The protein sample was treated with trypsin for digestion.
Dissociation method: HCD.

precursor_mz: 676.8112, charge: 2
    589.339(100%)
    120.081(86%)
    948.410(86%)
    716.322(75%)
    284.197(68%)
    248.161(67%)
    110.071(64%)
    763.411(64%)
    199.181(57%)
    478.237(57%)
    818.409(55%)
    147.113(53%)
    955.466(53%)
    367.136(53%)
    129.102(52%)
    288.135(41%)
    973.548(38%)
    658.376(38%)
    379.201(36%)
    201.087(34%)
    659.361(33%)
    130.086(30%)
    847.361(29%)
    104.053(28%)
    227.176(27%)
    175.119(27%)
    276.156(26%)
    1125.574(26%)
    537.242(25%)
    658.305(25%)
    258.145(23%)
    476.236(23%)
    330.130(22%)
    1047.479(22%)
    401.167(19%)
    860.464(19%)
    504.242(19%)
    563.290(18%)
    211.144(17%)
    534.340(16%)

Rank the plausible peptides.
ASFVTMPDEEAR, confident, 99%

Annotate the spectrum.
| m/z | ion |
|---|---|
| 175.119 | y1 |
| 504.242 | y4 |
| 716.322 | y6 |
| 847.361 | y7 |
| 948.410 | y8 |
| 1047.479 | y9 |
| 288.135 | b3-18 |
| 330.130 | int EEA |
| 104.053 | Imm-M |
| 120.081 | Imm-F |

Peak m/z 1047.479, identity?
Identity of m/z 1047.479: y9 - the last 9 residues (VTMPDEEAR), charge 1+.

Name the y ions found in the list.
y1, y4, y6, y7, y8 and y9.